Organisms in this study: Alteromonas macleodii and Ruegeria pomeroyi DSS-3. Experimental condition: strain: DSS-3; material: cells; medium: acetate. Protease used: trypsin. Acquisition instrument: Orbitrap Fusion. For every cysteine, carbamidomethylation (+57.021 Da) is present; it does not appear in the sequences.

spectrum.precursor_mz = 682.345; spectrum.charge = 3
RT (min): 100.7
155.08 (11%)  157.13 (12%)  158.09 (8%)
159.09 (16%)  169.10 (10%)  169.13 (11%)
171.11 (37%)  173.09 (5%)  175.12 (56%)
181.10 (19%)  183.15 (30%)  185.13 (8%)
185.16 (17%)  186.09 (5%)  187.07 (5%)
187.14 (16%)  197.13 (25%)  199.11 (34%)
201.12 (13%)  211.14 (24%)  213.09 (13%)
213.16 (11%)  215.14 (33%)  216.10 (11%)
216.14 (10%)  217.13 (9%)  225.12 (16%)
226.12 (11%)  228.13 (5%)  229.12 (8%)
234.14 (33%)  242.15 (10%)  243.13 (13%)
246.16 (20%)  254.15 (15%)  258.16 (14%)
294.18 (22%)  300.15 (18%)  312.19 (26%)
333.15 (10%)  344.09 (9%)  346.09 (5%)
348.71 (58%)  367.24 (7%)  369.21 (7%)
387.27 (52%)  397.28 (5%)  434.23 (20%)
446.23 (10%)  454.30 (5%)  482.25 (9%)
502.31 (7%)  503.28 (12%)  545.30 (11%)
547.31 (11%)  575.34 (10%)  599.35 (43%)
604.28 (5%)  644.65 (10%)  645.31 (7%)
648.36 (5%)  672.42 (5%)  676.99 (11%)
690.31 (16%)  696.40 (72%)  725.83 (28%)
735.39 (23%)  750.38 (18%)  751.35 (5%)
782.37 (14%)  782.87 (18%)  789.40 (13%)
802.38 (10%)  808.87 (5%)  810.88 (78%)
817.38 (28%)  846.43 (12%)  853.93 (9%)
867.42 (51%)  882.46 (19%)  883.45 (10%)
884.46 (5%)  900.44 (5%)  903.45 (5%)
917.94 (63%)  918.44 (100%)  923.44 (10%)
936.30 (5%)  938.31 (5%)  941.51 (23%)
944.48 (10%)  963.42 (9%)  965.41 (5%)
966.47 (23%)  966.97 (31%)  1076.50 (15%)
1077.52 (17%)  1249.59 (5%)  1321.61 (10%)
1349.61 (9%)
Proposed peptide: LPTLGIAGDEDGSTPPDLVR plus a sodium ion in place of a proton (+21.982 Da), site not determined (prob. 0.90)
Source protein: 3-oxoadipate enol-lactone hydrolase (catD, Q5LKE7) | Location: 200-219 | Protein's organism: Ruegeria pomeroyi | Measured neutral mass: 2044.013 Da
Explained peaks: int IA-CO = 157.13; y1-NH3 = 158.09; int LG = 171.11; y1 = 175.12; int PT-H2O = 181.10; a2 = 183.15; int IA = 185.13; int LV-CO = 185.16; int TL-CO = 187.14; int TL-H2O = 197.13; int PT = 199.11; int DL-CO = 201.12; b2 = 211.14; int PD = 213.09; int LV = 213.16; int TL = 215.14; int DL = 229.12; int GIA = 242.15; b3-H2O = 294.18; b3 = 312.19; y6++ = 348.71; int PTLG = 369.21; y3 = 387.27; y5 = 599.35; y11++ = 604.28; y19+++ = 644.65; y13++ = 690.31; y6 = 696.40; y14++ = 725.83; y15++ = 782.37; y15++ isotope = 782.87; y16++ = 810.88; y17++ = 867.42; y18++ = 917.94; y18++ isotope = 918.44; y9 = 941.51; y19++ = 966.47; y19++ isotope = 966.97; b14 = 1349.61